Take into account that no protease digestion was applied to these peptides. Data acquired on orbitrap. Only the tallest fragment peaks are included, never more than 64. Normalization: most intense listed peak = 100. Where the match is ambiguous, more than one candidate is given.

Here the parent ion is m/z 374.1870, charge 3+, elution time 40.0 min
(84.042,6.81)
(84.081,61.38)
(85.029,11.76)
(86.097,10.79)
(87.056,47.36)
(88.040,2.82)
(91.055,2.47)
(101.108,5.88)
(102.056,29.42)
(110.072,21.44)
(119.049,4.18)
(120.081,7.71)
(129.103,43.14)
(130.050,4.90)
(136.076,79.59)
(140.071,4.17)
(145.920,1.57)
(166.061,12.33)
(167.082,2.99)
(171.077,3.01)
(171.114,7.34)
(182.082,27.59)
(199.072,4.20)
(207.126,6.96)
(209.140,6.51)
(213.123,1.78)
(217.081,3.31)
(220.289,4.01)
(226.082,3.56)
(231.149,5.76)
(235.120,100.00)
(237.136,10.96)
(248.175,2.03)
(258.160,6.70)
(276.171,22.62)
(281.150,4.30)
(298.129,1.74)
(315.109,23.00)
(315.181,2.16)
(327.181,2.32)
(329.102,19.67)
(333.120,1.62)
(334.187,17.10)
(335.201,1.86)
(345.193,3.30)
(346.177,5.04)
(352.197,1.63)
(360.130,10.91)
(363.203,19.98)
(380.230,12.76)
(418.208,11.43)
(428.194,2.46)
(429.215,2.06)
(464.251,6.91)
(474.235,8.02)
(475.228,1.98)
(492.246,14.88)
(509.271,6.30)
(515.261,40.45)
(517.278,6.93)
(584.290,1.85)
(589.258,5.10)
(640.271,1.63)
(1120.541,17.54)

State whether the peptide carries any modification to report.
The answer is no.

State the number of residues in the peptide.
9 amino acid residues.

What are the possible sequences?
KFSENPHVY (confidence 99%)

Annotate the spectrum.
ion	m/z
immonium Y	136.076
immonium K-17	84.081
immonium N	87.056
y4	515.261
immonium E	102.056
y1	182.082
b2	276.171
immonium H	110.072
b3	363.203
p	1120.541
int. PHV	334.187
b4	492.246
y3	418.208
b4-18	474.235
immonium F	120.081
a4	464.251
b2-18	258.160
a1	101.108
b5-17	589.258
b3-17	346.177
y2	281.150
b3-18	345.193
a2	248.175

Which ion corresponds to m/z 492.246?
mz=492.246; ion=b4; description=the first 4 residues (KFSE), charge 1+

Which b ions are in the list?
b2, b3 and b4.